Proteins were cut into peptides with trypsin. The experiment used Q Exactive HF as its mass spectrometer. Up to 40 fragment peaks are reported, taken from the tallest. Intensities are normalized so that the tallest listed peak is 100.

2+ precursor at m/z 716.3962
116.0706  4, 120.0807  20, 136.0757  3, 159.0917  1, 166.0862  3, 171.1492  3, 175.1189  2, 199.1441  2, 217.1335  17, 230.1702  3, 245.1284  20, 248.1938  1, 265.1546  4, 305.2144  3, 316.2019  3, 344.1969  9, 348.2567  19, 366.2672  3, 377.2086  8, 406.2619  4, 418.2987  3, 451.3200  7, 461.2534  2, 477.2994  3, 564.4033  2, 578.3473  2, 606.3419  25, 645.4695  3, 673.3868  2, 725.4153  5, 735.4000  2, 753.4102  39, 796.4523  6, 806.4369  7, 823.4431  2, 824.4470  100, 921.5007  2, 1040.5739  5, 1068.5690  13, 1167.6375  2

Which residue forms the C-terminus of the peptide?
F, that is, phenylalanine.

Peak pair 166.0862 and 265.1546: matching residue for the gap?
The spacing of 99.0684 matches valine (V), whose residue mass is 99.0684.

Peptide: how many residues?
Peptide length = 10 residues.

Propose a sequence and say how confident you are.
- [TMTpro]-TAEFAPFVVF: 0.99

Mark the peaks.
ion	m/z
imm F	120.0807
y1+	166.0862
internal VV-CO	171.1492
internal VV	199.1441
internal PF-CO	217.1335
internal PF	245.1284
y2+	265.1546
intact tag	305.2144
internal PFV	344.1969
b1+	406.2619
b2+	477.2994
a3+	578.3473
b3+	606.3419
a4+	725.4153
b4-H2O+	735.4000
b4+	753.4102
a5+	796.4523
b5-H2O+	806.4369
b5+	824.4470
b6+	921.5007
a7+	1040.5739
b7+	1068.5690
b8+	1167.6375

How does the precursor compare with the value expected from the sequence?
The m/z should be 716.3958 in theory, so the error is +0.6 ppm.